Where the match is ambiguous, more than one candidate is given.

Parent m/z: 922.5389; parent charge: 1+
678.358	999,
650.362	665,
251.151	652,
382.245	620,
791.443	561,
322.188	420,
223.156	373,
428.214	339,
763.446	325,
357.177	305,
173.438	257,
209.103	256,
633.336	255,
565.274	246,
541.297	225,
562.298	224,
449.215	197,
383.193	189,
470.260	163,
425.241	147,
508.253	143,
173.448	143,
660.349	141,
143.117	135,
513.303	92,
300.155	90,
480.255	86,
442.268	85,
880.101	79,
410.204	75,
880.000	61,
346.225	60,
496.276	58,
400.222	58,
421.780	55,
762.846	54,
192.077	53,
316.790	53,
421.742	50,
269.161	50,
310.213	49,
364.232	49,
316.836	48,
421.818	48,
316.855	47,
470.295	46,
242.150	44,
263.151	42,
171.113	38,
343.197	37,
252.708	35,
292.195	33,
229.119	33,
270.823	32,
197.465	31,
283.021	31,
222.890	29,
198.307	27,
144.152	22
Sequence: GIADLAHLL
Est. probability: 80%
Alternative assignments: NLEAIHII, 20%
Different peptides fit this precursor.
What each peak is (best match):
mz,ion
143.117,a2
171.113,b2
242.150,b3
300.155,int IAD
322.188,int LAH
357.177,b4
364.232,y3-H2O
382.245,y3
442.268,a5
470.260,b5
513.303,a6
541.297,b6
650.362,a7
660.349,b7-H2O
678.358,b7
763.446,a8
791.443,b8

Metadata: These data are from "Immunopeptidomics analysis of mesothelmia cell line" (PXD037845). Sample source (organism): Homo sapiens. Undigested sample; no protease applied. Instrument of acquisition: Orbitrap Fusion.